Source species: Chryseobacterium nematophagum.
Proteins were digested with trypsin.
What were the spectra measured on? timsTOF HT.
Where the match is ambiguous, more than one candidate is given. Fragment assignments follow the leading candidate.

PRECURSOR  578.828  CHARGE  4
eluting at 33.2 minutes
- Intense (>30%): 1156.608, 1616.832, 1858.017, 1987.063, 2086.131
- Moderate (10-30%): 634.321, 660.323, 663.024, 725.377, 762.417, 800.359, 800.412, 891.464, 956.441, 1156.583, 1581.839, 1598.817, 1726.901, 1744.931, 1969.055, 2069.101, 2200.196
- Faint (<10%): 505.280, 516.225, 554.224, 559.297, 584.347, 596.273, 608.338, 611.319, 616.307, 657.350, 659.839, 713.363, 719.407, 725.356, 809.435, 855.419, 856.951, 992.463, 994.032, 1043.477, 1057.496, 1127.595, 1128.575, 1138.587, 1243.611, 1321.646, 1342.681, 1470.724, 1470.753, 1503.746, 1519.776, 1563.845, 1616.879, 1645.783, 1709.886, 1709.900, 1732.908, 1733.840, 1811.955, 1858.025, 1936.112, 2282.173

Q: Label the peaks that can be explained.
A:
m/z 505.28: y4
m/z 616.31: y5-H2O
m/z 634.32: y5
m/z 663.02: y17³⁺
m/z 762.42: y6
m/z 800.41: y14-NH3²⁺
m/z 891.46: y7
m/z 994.03: y17²⁺
m/z 1519.78: y13
m/z 1598.82: y14-H2O
m/z 1616.83: y14
m/z 1726.90: y15-H2O
m/z 1744.93: y15
m/z 1858.02: y16
m/z 1969.06: y17-H2O
m/z 1987.06: y17
m/z 2069.10: y18-NH3
m/z 2086.13: y18

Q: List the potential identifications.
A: LIVEIKPAKSDNLEKEMVQK [near certain, 99%]

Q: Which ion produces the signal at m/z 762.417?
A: At m/z 762.417 the ion is y6, which denotes the last 6 residues (KEMVQK), charge 1+.

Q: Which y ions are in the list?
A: y4, y5, y6, y7, y13, y14, y15, y16, y17 and y18.

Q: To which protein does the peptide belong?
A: Glycerophosphodiester phosphodiesterase (D1632_14830, A0A3M7L9Z6), residues 116 to 135; the same sequence is also encoded elsewhere (other genes: 1).

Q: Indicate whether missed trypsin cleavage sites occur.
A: The missed-cleavage count is 2, with no cut after K9 and K15.